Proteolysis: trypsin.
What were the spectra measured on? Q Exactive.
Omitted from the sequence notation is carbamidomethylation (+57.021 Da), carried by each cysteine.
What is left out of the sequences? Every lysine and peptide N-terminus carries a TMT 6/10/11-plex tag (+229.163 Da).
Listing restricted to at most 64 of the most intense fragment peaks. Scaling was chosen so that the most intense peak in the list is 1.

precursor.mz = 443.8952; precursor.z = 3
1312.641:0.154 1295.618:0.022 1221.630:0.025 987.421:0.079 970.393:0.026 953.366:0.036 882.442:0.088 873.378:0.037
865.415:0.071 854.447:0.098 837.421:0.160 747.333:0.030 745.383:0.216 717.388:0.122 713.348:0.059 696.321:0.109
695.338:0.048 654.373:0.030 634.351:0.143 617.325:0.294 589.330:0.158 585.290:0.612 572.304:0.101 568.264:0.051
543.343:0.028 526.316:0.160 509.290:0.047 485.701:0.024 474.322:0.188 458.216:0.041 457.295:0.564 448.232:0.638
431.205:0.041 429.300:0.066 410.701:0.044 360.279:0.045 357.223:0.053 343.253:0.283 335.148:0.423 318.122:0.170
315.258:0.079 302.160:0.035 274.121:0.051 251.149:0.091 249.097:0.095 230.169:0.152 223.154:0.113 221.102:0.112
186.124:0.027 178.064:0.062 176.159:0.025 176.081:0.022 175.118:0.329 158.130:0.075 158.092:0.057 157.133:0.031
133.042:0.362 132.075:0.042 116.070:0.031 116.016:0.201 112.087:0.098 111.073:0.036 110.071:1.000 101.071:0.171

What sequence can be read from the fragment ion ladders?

Precursor m/z = 443.8952, charge = 3+, neutral mass = 1328.664 Da.

Beginning at water plus a proton (19.018), read the y ions from the C-terminus:
y1 175.118: +156.100 = R
y2 335.148: +160.030 = C(+57.02)
y3 448.232: +113.084 = L/I
y4 585.290: +137.058 = H
y5 713.348: +128.058 = Q
y6 873.378: +160.030 = C(+57.02)
y7 987.421: +114.043 = N
From the final y ion to the full peptide (MH+): 342.25 = L/I with the terminal +229.16

Here is the b series, read from the N-terminus and starting from a proton (1.007):
b1 343.253: +342.246 = L/I with the terminal +229.16
b2 457.295: +114.042 = N
b3 617.325: +160.030 = C(+57.02)
b4 745.383: +128.058 = Q
b5 882.442: +137.059 = H
Gap between the last b ion and the whole peptide (MH+, less water): 429.22 = an unread stretch

The peptide in the match is LNCQHICR, at 1328.664 Da by calculation. The mass differences alone cannot distinguish L from I.

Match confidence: 0.99
Explained peaks: [(175.12, "y1"), (335.15, "y2"), (448.23, "y3"), (585.29, "y4"), (713.35, "y5"), (873.38, "y6"), (987.42, "y7"), (343.25, "b1"), (457.30, "b2"), (617.33, "b3"), (745.38, "b4"), (882.44, "b5"), (158.09, "y1-NH3"), (318.12, "y2-NH3"), (431.21, "y3-NH3"), (568.26, "y4-NH3"), (696.32, "y5-NH3"), (970.39, "y7-NH3"), (485.70, "y7-NH3^2"), (865.42, "b5-NH3"), (315.26, "a1"), (429.30, "a2"), (589.33, "a3"), (717.39, "a4"), (854.45, "a5"), (223.15, "internal HI-CO"), (251.15, "internal HI"), (274.12, "internal IC"), (101.07, "imm. Q"), (110.07, "imm. H"), (112.09, "imm. R-NH3"), (133.04, "imm. C(cam)"), (230.17, "cleaved tag"), (111.07, "imm. H 13C")]